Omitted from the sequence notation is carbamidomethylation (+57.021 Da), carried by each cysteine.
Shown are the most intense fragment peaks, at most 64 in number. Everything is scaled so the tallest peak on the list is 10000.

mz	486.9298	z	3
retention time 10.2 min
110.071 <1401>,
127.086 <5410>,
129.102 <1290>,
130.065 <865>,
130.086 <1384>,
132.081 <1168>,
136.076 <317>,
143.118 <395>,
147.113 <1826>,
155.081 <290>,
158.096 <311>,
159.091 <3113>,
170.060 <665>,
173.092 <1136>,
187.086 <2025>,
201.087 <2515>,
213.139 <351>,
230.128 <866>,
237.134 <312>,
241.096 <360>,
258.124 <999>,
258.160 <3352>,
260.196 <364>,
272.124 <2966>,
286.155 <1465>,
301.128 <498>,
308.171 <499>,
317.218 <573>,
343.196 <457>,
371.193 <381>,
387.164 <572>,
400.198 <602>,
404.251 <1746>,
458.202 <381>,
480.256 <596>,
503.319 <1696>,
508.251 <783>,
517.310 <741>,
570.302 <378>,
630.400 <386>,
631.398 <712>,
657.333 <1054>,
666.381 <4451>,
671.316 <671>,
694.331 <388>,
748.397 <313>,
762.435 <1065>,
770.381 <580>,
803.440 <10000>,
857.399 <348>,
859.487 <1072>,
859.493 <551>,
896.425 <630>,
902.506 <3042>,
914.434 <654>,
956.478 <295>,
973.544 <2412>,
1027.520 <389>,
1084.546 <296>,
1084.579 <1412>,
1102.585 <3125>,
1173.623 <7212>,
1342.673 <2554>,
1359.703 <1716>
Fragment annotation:
y1+ +K 147.113
y2+ +L 260.196
y3+ +G 317.218
y4+ +S 404.251
y5+ +V 503.319
y6+ +Y 666.381
y7+ +H 803.440
y8+ +V 902.506
y9+ +A 973.544
y10+ +E 1102.585
y11+ +A 1173.623
y12+ +W 1359.703
b2+ +VW 286.155
y1-H2O+ 129.102
y1-NH3+ 130.086
y10-H2O+ 1084.579
y12-NH3+ 1342.673
a2+ 258.160
int(AE-CO) 173.092
int(AE) 201.087
int(WA-CO) 230.128
int(VH) 237.134
int(WA) 258.124
int(AEA) 272.124
int(HY) 301.128
int(AVH) 308.171
int(AEAV) 371.193
int(WAE) 387.164
int(VHY) 400.198
int(WAEA) 458.202
imm. H 110.071
imm. Y 136.076
imm. W 159.091
Top candidate: VWAEAVHYVSGLK, secure
Chemical formula: C69H103N17O18
Calculated monoisotopic mass: 1457.7667 Da
Precursor error: +0.6 ppm
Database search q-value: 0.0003
Order not fixed by the main ion series: none

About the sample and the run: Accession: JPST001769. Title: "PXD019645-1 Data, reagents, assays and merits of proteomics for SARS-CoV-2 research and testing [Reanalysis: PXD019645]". Protease used: trypsin. These spectra were measured on Orbitrap Fusion Lumos.